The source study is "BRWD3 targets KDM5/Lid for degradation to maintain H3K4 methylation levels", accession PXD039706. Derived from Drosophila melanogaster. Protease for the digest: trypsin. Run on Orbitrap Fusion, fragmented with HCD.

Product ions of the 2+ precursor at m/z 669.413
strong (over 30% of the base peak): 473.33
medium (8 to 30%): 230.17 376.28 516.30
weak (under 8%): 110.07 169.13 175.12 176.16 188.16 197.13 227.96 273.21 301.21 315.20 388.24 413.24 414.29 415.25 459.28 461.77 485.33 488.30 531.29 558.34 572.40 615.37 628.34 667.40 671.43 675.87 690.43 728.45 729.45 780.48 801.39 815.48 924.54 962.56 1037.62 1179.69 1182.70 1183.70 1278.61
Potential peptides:
- (+229.16)-ASAVLYQK(+229.16) (0.90)
Chemical formula: C56[13C]8H106N12[15N]2O16; Calculated mass: 1336.8120 Da; Intensity explained: 23%; Bond coverage: 6 of 7; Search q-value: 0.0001; From protein: Replication factor C subunit 1 (Gnf1, P35600); Residues: 207-214; Species: Drosophila melanogaster; Order not shown by the fragments: Y6-Q7
Peaks accounted for: 230.17 [whole tag], 376.28 [y1], 301.21 [b1], 273.21 [a1], 558.34 [b4], 671.43 [b5], 667.40 [y3], 459.28 [b3], 1037.62 [y7], 388.24 [b2], 962.56 [b7], 780.48 [y4]